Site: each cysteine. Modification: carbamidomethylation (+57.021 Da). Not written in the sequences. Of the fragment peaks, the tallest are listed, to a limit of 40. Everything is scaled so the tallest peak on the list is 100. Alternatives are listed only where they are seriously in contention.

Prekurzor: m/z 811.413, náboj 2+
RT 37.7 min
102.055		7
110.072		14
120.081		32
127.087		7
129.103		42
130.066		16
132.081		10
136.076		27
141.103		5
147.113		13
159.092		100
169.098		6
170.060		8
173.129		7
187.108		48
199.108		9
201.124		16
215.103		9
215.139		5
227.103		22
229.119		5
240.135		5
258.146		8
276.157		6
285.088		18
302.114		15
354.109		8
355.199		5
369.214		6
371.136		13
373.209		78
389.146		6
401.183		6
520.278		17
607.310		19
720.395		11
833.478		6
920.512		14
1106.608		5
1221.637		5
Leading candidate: DVWDSVSIISFPEK, secure
Elemental formula: C75H112N16O24
Calculated monoisotopic mass: 1620.8035 Da
Share of listed intensity explained: 79%
Bond coverage: 11 of 13
From protein: Interferon gamma receptor 2 (IFNGR2, P38484)
Measured neutral mass: 1620.811 Da
Annotation: {"102.055": "immonium E", "120.081": "immonium F", "129.103": "y1-H2O", "147.113": "y1", "159.092": "immonium W", "173.129": "internal SI-CO", "187.108": "a2", "199.108": "internal PE-CO", "201.124": "internal SI", "215.103": "b2", "227.103": "internal PE", "258.146": "y2-H2O", "276.157": "y2", "302.114": "internal WD", "355.199": "y3-H2O", "371.136": "internal WDS-H2O", "373.209": "y3", "389.146": "internal WDS", "401.183": "b3", "520.278": "y4", "607.310": "y5", "720.395": "y6", "833.478": "y7", "920.512": "y8", "1106.608": "y10", "1221.637": "y11"}

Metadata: This sample is of Homo sapiens origin. The sample: strain: EBV-transformed B-lymphoblastoid cell line; material: cells; medium: RPMI with 10% fetal calf serum; extract: HLA-DQ bound peptides, anti-DQ affinity purification and acid elution; method: nano-LC C18, Q Exactive data-dependent acquisition, positive mode. Ion dissociation was performed by HCD.